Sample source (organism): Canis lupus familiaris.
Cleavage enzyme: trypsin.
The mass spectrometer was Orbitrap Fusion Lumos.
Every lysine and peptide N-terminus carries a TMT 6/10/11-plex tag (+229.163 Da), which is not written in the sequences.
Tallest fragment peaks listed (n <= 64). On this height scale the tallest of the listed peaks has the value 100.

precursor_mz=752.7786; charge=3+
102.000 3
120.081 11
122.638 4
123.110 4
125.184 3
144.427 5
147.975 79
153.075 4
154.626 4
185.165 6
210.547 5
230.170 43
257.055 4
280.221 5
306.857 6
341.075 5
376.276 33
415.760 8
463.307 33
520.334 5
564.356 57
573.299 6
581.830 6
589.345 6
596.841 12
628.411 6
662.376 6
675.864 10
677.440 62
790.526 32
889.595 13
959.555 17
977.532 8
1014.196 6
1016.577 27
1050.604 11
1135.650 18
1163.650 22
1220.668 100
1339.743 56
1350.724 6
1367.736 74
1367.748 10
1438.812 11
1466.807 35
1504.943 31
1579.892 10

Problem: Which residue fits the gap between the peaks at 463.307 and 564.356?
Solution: gap=101.049; residue=threonine (T); residue mass=101.048

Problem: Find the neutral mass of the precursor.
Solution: By the relation M = (m/z − 1.00728) × 3, M is 2255.314 Da.

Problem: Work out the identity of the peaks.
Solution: 376.276 [y1]; 463.307 [y2]; 564.356 [y3]; 677.440 [y4]; 790.526 [y5]; 889.595 [y6]; 415.760 [b3^2+]; 959.555 [b4]; 1016.577 [b5]; 1163.650 [b6]; 1220.668 [b7]; 1367.736 [b8]; 1466.807 [b9]; 1579.892 [b10]; 675.864 [b8-NH3^2+]; 1135.650 [a6]; 1339.743 [a8]; 1438.812 [a9]; 120.081 [imm(F)]; 230.170 [whole tag]

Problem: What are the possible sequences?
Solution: KENEGFGFVILTSK [0.99]

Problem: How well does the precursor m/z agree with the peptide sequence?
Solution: Using the theoretical m/z of 752.7784, one obtains an error of +0.3 ppm.

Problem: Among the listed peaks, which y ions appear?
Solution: y1, y2, y3, y4, y5 and y6.

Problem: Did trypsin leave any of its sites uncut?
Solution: 1 missed: after K1.

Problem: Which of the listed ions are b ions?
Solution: b3, b4, b5, b6, b7, b8, b9 and b10.